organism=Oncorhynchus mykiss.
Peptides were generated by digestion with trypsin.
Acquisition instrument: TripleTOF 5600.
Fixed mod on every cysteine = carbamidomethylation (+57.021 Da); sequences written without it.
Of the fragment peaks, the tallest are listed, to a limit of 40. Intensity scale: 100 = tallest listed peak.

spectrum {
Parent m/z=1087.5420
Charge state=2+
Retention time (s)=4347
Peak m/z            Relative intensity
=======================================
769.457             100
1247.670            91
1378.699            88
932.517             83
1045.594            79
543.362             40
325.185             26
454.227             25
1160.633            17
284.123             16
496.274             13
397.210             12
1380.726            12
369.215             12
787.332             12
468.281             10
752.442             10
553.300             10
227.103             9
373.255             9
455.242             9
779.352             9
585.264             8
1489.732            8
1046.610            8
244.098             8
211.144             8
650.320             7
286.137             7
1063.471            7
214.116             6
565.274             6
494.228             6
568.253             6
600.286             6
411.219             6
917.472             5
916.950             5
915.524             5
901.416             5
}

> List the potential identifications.
GVGEPLNEMSDIYPEGLVVR, 99%

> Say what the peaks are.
{"y7": 769.457, "y11": 1247.670, "y12": 1378.699, "y8": 932.517, "y9": 1045.594, "y5": 543.362, "PLN internal": 325.185, "EPLN internal": 454.227, "y10": 1160.633, "GEP internal": 284.123, "PEGLV internal": 496.274, "GEPL internal": 397.210, "y7-NH3": 752.442, "b6": 553.300, "EP internal": 227.103, "y3": 373.255, "b8-NH3": 779.352, "y13-H2O": 1489.732, "PL internal": 211.144, "b7-NH3": 650.320, "VGE internal": 286.137, "b3": 214.116}